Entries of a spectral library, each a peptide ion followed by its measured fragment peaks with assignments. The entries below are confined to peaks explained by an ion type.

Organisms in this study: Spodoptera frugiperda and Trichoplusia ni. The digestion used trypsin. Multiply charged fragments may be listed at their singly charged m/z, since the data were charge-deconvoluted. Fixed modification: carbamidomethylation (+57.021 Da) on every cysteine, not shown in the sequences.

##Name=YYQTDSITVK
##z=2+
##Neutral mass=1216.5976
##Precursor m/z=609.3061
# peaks
129.102,"13" [y1-H2O]
130.086,"8" [y1-NH3]
136.076,"100" [immonium Y]
147.113,"19" [y1]
197.128,"4" [int(IT-H2O)]
215.139,"9" [int(IT)]
246.181,"4" [y2]
292.131,"5" [int(YQ)]
299.139,"54" [a2]
327.133,"6" [b2]
347.229,"14" [y3]
437.237,"5" [y8-H2O++]
547.345,"8" [y5]
662.372,"5" [y6]
763.419,"17" [y7]
874.453,"11" [y8-NH3]
891.479,"12" [y8]
1054.540,"4" [y9]
Est. probability: 99%

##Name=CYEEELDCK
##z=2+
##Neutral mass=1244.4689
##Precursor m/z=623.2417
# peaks
129.102,"100" [y1-H2O]
130.086,"6" [y1-NH3]
133.043,"6" [a1]
136.076,"5" [immonium Y]
147.113,"13" [y1]
296.105,"15" [a2]
307.143,"12" [y2]
422.170,"4" [y3]
535.254,"3" [y4]
Est. probability: 99%

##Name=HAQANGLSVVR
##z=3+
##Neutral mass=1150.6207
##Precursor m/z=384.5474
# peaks
110.072,"83" [immonium H]
158.092,"11" [y1-NH3]
159.113,"17" [int(SV-CO)]
175.119,"58" [y1]
181.109,"8" [a2]
187.108,"12" [int(SV)]
209.104,"37" [b2]
257.161,"18" [y2-NH3]
274.188,"29" [y2]
319.151,"18" [b3-H2O]
337.161,"14" [b3]
373.255,"19" [y3]
408.198,"12" [b4]
460.288,"100" [y4]
562.238,"10" [b6-NH3]
573.367,"9" [y5]
579.262,"38" [b6]
630.395,"7" [y6]
Est. probability: 99%